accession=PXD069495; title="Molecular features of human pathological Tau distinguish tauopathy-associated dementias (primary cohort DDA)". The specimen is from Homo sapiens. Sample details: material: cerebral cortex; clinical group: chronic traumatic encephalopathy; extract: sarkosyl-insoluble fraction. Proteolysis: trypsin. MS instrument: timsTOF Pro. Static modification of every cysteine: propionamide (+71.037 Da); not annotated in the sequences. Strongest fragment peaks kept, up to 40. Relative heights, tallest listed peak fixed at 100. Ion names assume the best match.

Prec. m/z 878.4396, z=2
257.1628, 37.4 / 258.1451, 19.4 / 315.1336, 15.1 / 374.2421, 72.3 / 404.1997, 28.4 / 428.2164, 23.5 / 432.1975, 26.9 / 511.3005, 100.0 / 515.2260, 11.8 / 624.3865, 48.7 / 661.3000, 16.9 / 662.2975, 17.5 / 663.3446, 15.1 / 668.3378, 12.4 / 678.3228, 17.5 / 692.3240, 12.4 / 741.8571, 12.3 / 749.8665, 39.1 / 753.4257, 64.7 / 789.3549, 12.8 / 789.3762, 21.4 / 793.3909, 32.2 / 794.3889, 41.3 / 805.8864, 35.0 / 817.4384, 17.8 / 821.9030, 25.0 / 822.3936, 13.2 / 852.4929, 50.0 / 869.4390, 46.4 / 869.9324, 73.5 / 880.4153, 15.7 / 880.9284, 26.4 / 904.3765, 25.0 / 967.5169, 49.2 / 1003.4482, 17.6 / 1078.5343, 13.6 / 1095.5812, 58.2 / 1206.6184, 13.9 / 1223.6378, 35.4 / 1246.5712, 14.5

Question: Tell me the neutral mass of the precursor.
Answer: From (m/z − 1.00728) × 2 we get 1754.865 Da.

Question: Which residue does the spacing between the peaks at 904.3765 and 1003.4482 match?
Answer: The residue mass of valine (V) is 99.0684, which matches the gap of 99.0717.

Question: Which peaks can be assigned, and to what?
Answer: 257.1628 = y2-H2O, 258.1451 = b3, 374.2421 = y3, 404.1997 = a4, 432.1975 = b4, 511.3005 = y4, 515.2260 = b5-H2O, 624.3865 = y5, 661.3000 = b6, 749.8665 = y12²⁺, 753.4257 = y6, 789.3549 = b7, 793.3909 = y13²⁺, 821.9030 = y14²⁺, 852.4929 = y7, 869.4390 = precursor-H2O²⁺, 869.9324 = precursor-NH3²⁺, 904.3765 = b8, 967.5169 = y8, 1003.4482 = b9, 1078.5343 = y9-NH3, 1095.5812 = y9, 1206.6184 = y10-NH3, 1223.6378 = y10

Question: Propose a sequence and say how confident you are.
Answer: IGSCTQQDVELHVQK (99%)